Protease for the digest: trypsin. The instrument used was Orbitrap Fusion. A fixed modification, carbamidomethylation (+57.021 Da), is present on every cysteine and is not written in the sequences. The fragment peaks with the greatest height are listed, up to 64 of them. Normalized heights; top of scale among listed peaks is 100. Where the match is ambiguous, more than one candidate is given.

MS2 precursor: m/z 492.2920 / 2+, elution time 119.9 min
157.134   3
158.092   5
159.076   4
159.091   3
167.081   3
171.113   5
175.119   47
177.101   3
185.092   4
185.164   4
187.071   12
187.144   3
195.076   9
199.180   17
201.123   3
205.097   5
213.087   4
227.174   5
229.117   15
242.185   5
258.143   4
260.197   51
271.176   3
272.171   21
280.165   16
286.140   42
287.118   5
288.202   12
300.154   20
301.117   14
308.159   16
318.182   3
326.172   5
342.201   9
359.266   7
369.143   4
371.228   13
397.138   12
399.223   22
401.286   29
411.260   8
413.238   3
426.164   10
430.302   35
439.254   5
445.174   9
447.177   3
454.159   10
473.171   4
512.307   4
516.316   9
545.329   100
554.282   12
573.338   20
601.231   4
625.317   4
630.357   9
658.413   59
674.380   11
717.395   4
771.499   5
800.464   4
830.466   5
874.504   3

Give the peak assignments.
260.197 y2, 359.266 y3, 430.302 y4, 545.329 y5, 658.413 y6, 771.499 y7, 213.087 b2, 326.172 b3, 439.254 b4, 554.282 b5, 625.317 b6, 242.185 y2-H2O, 195.076 b2-H2O, 308.159 b3-H2O, 185.092 a2, 411.260 a4, 286.140 int(DAV), 300.154 int(LDA), 342.201 int(LLD), 399.223 int(LDAV), 413.238 int(LLDA)

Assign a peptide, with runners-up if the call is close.
[-17.0265]-QTLLDAVIK, probability 0.99

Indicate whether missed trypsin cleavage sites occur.
No missed cleavages.

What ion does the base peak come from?
m/z 545.329 is y5: the last 5 residues (DAVIK), charge 1+.

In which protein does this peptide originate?
Esterase EstC, putative (SPOA0433, Q5LKE8, Ruegeria pomeroyi), residues 116 to 124.

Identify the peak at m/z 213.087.
The signal at m/z 213.087 is annotated b2: the first 2 residues (QT), charge 1+.